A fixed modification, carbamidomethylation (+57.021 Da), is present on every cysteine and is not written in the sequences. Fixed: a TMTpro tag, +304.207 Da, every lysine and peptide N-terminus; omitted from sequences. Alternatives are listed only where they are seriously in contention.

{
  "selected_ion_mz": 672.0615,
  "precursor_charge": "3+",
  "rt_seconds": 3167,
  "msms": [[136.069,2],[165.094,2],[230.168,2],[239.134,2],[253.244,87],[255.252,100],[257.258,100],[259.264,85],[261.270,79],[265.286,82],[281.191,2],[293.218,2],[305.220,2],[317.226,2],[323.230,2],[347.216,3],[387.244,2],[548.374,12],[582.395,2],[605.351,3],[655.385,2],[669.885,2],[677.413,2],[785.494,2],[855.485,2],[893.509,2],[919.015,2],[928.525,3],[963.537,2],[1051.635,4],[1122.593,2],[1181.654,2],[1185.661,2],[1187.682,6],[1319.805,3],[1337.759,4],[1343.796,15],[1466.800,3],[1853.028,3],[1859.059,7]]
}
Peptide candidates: {"KAAGDASQEPK": 0.90}
Formula: C69[13C]21H151N17[15N]6O27 | Theoretical neutral mass: 2013.1676 Da | Bonds covered: 4 of 10 | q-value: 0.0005 | Precursor neutral mass: 2013.163 Da | Residues whose order the peaks leave open: K1-D5, A6-S7, P10-K11
Annotation: y2 at 548.374; b7++ at 605.351; y3 at 677.413; y6 at 963.537; b5 at 1051.635; b8 at 1337.759; b9 at 1466.800

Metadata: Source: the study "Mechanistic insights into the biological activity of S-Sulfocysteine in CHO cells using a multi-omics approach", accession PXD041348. Species sampled: Cricetulus griseus. Proteins were proteolysed with trypsin. Which instrument? timsTOF Pro.